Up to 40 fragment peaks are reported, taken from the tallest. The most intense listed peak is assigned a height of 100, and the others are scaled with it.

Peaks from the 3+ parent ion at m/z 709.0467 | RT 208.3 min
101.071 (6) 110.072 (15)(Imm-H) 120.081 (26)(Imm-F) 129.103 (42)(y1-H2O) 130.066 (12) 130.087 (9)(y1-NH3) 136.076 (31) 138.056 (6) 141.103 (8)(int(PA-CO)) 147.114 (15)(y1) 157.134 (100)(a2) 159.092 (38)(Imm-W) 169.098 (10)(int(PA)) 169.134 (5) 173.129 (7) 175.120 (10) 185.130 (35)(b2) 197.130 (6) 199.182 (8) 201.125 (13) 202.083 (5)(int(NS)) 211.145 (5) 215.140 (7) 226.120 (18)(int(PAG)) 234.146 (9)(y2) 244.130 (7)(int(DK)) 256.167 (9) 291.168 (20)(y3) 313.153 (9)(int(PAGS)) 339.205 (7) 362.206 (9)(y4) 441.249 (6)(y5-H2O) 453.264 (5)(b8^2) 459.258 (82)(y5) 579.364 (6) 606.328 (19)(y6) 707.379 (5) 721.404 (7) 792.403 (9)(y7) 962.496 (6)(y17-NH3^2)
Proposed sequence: AILDKLHNLNSNWFPAGSK (0.99)
Elemental formula: C97H149N27O27
Theoretical neutral mass: 2124.1116 Da
Precursor mass error: +3.1 ppm
Bonds covered: 9 of 18
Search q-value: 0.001
Residues whose order the peaks leave open: A1-I2, L3-N8, L9-N12

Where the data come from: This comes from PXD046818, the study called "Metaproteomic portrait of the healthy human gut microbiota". Conditions of this sample: organism: human gut metagenome; material: feces; clinical group: healthy. Enzyme: trypsin. Fragment spectra were generated by HCD and measured on orbitrap.